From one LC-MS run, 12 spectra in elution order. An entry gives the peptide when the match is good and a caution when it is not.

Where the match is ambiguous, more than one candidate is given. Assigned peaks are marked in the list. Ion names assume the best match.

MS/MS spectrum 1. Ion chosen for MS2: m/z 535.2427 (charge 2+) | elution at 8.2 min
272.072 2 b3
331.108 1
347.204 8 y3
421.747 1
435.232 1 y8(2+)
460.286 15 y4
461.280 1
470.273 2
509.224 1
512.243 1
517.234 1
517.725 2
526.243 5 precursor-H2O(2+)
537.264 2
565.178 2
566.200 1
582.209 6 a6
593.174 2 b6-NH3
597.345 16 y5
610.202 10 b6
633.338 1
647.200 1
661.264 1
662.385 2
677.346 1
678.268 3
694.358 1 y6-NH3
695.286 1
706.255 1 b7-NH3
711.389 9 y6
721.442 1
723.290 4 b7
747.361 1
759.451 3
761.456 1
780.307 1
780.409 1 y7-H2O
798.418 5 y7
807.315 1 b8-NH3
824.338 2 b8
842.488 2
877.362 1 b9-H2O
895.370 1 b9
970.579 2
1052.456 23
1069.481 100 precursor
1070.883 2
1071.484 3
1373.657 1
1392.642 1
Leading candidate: C[+39.9949]GASNHLTAR [moderate]

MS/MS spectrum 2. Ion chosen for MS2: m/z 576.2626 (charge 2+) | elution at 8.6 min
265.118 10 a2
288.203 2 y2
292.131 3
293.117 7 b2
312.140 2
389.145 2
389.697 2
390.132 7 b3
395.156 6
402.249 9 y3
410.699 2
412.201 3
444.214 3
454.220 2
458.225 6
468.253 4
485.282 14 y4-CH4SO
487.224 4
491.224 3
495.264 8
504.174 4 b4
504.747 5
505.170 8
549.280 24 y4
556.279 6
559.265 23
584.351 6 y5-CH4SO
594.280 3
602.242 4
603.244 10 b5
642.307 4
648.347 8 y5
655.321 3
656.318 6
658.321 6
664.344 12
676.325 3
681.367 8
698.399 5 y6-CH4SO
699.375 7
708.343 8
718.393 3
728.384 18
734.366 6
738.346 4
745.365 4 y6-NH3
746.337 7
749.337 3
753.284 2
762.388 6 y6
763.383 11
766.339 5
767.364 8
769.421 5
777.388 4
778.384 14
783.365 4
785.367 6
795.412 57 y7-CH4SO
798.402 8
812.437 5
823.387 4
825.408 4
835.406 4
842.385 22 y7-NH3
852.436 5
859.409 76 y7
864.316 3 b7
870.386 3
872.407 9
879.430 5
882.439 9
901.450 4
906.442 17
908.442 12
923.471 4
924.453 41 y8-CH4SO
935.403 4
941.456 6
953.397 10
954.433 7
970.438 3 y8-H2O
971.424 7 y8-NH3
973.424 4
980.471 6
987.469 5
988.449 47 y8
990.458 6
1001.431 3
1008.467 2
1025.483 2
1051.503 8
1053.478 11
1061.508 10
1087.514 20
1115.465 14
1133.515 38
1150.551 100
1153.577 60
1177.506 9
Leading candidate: YEN[-17.0265]NVM[+15.9949]NIR [weak]; alternatively YENN[-17.0265]VM[+15.9949]NIR [very weak]

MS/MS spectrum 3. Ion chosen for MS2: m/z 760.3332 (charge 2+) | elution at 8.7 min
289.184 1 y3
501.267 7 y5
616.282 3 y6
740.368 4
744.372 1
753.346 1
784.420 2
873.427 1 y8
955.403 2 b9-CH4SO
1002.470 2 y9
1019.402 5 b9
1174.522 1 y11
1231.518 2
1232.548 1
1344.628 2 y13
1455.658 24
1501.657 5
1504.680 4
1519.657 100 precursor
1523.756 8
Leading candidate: [+27.9949]-M[+15.9949]LGGDEEKDPDAAK [weak]

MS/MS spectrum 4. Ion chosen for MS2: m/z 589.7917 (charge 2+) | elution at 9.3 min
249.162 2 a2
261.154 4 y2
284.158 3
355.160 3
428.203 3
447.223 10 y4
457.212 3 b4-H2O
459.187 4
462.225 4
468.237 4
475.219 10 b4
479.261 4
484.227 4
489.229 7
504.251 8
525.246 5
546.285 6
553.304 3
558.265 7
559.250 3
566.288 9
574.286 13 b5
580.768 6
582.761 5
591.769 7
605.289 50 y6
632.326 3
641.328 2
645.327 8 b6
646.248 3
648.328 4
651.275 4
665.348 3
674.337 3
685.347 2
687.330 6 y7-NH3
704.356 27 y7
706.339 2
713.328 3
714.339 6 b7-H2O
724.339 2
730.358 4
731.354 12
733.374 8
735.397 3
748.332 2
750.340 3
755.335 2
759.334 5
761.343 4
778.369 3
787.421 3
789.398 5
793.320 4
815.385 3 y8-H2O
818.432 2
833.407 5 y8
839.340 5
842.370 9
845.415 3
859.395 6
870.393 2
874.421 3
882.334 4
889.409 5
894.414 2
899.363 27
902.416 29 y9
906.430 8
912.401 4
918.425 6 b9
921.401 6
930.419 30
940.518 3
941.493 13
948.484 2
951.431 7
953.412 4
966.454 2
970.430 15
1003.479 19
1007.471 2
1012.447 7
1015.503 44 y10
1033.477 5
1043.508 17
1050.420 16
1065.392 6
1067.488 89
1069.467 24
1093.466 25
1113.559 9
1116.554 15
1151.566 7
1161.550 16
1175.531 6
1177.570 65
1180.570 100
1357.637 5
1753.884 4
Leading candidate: YLS[-18.0106]EVASGENK [strong]
PTMs: dehydration on S3
Formula: C51H79N13O19
Calculated mass: 1177.5615 Da
Precursor mass error: +6.2 ppm
Protein's organism: Mus musculus
Residues the ladder does not order: G8-E9, N10-K11

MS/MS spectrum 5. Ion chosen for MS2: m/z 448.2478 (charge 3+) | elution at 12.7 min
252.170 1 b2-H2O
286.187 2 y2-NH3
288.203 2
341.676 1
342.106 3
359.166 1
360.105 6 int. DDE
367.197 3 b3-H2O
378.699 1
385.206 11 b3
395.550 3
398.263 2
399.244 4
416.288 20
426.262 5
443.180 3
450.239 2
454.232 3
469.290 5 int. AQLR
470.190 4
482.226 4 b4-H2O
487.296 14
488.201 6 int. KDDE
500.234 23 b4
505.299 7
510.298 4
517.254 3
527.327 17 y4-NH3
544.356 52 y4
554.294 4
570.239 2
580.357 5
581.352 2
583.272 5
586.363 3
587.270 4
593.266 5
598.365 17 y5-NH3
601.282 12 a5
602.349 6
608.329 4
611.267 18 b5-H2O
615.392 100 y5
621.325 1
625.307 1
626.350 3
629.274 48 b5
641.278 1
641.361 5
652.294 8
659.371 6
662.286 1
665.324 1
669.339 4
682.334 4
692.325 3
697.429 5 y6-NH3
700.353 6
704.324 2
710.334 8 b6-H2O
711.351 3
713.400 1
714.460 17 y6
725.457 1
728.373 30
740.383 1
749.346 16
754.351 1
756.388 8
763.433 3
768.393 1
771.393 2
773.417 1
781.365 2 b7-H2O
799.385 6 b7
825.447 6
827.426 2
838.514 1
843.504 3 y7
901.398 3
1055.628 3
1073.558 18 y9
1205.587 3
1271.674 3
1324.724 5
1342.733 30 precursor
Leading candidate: [+27.9949]-LKDDEVAQLRK [strong]
PTMs: formylation on the N-terminus
Formula: C57H99N17O20
Calculated mass: 1341.7252 Da
Precursor mass error: -2.7 ppm
Protein's organism: Mus musculus
Residues the ladder does not order: L1-K2, Q8-K11

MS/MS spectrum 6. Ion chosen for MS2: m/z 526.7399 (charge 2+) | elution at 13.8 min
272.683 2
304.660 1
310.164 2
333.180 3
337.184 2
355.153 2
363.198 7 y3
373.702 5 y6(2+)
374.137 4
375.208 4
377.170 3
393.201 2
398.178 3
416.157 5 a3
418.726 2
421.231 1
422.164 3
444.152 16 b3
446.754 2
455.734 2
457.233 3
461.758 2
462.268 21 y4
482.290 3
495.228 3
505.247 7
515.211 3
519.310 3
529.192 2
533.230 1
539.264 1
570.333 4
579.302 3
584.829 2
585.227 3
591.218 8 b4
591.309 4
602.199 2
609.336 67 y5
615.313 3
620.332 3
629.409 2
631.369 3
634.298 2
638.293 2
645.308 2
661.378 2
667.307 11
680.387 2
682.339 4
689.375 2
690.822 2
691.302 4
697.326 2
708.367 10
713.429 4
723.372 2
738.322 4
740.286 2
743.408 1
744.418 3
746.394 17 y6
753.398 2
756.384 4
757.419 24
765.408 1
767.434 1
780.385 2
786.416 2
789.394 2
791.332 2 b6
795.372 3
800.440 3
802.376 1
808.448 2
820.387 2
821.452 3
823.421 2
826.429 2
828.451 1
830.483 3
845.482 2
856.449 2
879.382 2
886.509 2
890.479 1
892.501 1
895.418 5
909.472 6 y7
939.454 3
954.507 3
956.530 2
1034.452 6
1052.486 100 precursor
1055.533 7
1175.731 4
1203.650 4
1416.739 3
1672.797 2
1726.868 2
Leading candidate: [+27.9949]-DYHFVTSR [moderate]

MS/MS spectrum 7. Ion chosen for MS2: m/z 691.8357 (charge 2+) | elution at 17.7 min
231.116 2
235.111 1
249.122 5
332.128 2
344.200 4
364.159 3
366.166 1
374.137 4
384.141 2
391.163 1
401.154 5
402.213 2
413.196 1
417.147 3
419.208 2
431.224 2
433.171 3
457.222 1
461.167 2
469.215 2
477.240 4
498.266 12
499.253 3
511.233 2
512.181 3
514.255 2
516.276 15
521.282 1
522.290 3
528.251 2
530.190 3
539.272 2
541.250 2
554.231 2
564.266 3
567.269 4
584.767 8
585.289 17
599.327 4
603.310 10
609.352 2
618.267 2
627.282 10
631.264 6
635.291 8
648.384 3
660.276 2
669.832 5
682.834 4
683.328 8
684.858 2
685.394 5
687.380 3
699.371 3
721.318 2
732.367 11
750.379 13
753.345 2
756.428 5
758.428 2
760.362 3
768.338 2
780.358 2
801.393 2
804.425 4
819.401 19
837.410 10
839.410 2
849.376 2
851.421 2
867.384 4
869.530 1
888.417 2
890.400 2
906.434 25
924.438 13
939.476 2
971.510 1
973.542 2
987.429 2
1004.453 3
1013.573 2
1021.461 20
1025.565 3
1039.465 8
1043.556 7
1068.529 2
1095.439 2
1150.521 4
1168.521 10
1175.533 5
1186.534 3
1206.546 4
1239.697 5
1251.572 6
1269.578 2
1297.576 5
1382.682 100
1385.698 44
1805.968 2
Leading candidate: none found

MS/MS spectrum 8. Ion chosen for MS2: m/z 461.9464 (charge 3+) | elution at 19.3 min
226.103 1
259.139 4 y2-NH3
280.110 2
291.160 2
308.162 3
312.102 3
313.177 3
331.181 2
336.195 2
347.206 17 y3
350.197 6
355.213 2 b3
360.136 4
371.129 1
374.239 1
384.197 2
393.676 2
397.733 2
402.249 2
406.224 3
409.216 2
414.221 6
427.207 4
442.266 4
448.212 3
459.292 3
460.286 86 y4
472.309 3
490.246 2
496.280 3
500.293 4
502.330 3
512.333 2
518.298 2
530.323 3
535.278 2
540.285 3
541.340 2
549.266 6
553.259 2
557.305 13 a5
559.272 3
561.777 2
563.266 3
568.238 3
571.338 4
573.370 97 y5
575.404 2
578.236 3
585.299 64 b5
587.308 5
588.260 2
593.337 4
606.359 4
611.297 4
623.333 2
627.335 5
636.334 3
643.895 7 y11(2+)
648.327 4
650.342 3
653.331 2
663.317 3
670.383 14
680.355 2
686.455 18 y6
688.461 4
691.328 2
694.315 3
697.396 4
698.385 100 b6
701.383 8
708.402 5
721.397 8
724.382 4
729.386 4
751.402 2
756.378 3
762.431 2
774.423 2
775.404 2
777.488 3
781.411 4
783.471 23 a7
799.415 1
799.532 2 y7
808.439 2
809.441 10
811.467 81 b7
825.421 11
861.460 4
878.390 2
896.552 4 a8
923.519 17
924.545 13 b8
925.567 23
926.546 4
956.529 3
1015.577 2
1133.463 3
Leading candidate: PTRTEIIILATR [very strong]
PTMs: none
Formula: C61H110N18O18
Calculated mass: 1382.8245 Da
Precursor mass error: -5.2 ppm
Protein's organism: Mus musculus
Residues the ladder does not order: T2-R3, T4-E5, A10-R12

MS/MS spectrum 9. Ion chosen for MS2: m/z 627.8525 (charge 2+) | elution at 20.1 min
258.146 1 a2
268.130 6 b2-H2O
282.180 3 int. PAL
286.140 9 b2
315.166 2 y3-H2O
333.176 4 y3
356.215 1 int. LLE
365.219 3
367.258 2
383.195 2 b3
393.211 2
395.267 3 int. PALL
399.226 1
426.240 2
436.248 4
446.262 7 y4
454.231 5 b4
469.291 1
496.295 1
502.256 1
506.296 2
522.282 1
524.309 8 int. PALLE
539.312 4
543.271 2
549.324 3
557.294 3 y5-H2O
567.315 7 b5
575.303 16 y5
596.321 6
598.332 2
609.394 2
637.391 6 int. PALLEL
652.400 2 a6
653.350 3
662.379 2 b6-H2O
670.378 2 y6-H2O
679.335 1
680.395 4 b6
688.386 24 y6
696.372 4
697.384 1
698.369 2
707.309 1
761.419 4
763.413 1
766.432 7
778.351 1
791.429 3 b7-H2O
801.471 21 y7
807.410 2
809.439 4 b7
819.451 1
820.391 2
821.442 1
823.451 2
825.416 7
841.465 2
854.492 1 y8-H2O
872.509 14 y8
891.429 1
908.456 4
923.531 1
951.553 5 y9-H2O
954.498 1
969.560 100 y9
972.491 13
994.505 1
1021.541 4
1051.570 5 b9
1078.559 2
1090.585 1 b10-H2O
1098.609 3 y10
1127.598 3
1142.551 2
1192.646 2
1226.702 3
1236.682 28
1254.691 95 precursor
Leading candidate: [+27.9949]-KEPALLELEGK [moderate]; alternatively K[+27.9949]EPALLELEGK [very weak]
Protein's organism: Mus musculus

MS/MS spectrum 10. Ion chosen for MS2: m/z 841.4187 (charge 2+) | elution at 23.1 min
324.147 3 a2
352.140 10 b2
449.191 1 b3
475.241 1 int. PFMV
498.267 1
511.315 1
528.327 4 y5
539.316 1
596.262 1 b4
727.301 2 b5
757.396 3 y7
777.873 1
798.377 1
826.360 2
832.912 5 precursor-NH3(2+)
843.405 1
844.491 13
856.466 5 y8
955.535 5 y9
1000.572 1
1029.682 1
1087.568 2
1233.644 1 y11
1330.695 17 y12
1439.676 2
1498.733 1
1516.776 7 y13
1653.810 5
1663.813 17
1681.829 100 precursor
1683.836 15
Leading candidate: [+27.9949]-HWPFMVVNDAGRPK [strong]
PTMs: formylation on the N-terminus
Formula: C77H112N22O19S
Calculated mass: 1680.8195 Da
Precursor mass error: +2.0 ppm
Protein's organism: Mus musculus
Residues the ladder does not order: N8-D9, A10-K14

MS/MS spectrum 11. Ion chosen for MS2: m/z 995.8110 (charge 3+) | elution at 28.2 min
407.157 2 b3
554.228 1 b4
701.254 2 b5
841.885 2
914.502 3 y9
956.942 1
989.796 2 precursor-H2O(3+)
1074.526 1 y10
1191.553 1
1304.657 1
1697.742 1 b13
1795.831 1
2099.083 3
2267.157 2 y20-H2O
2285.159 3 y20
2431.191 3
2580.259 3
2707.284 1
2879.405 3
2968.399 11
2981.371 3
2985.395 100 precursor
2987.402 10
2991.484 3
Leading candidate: NYEFM[+15.9949]W[+15.9949]NPHLGYILTC[+57.0215]PSNLGTGLR [very weak]; alternatively NYEFM[+15.9949]WNPH[+15.9949]LGYILTC[+57.0215]PSNLGTGLR [very weak]; alternatively NYEFM[+15.9949]WNP[+15.9949]HLGYILTC[+57.0215]PSNLGTGLR [very weak]

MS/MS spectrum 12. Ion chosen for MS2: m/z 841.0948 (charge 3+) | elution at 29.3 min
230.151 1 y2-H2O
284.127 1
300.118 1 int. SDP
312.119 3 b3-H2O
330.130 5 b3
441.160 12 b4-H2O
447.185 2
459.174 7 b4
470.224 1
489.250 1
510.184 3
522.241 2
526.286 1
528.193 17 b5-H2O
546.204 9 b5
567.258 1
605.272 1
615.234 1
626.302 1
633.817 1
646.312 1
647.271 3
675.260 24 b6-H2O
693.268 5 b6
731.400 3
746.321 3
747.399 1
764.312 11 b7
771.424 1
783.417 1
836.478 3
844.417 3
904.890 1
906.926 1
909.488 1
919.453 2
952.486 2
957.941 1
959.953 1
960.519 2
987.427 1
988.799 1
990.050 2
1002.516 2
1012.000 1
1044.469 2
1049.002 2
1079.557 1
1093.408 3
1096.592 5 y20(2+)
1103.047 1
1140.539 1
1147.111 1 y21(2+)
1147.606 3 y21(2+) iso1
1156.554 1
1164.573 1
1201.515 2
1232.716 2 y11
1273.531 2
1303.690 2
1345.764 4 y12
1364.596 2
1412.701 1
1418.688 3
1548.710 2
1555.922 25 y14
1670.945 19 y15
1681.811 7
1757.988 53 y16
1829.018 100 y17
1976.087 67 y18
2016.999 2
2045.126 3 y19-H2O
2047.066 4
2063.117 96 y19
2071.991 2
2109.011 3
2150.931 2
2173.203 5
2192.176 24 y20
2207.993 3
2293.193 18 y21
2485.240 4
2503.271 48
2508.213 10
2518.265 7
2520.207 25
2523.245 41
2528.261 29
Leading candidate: [+27.9949]-EATESFASDPILYRPVAVALDTK [very weak]

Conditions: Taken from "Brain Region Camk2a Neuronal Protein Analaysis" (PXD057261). Sample origin: Mus musculus. Camk2a+ excitatory neurons in mice were labelled in vivo with a cell-type-specific BONCAT tool (mutant PheRS expressed under Camk2a-Cre), brain regions were dissected, and labelled nascent proteins were enriched and analysed by LC-MS. These runs compare cortex from a BONCAT transgenic mouse with a wild-type background control to identify labelled neuronal proteins. Conditions of this sample: extract: BONCAT-labelled protein enrichment (DBCO beads). Digestion was done with trypsin. The mass spectrometer used for acquisition was timsTOF Pro.